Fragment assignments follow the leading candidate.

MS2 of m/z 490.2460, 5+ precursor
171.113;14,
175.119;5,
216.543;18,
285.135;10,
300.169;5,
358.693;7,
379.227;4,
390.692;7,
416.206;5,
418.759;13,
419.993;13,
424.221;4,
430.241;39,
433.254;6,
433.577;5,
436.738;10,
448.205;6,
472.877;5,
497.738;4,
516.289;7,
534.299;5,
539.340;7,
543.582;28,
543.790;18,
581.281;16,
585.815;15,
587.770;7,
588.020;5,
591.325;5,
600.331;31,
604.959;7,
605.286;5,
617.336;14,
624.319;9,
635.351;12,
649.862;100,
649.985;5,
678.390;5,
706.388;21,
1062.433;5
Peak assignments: y1 175.119; y4 430.241; b3 433.254; b4-18 516.289; b4 534.299; y16^3 543.582; y17^3 581.281; y18^3 604.959; b5-18 617.336; y6 624.319; b5 635.351; a6 678.390; b6 706.388
Sequences that fit:
#1 RIYTTALSDRDQAGSSTGHPASR, 0.90
Elemental formula: C100H163N35O37
Bonds covered: 8 of 22
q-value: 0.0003
Taxon: Mus musculus
Observed mass: 2446.194 Da
Order not shown by the fragments: R1-Y3, S8-T17, G18-H19, P20-S22

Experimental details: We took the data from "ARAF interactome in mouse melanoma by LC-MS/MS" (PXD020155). The origin of the sample is Mus musculus. The study asks which proteins bind ARAF in NRAS-mutated mouse melanoma cells. Endogenous ARAF was immunoprecipitated from ARAF-only cells (BRAF and CRAF double knockout, 5 replicates) and from control cells with shRNA knockdown of ARAF (4 replicates). The immune complexes were compared by label-free quantitative LC-MS/MS. Recorded for this sample: strain: NRAS-mutated mouse melanoma cells; material: cultured melanoma cells; medium: HAM F-12 with 10% fetal bovine serum; extract: anti-ARAF immunoprecipitation, on-bead tryptic digest. Protease for the digest: trypsin. Instrument and fragmentation method: Q Exactive HF-X, HCD.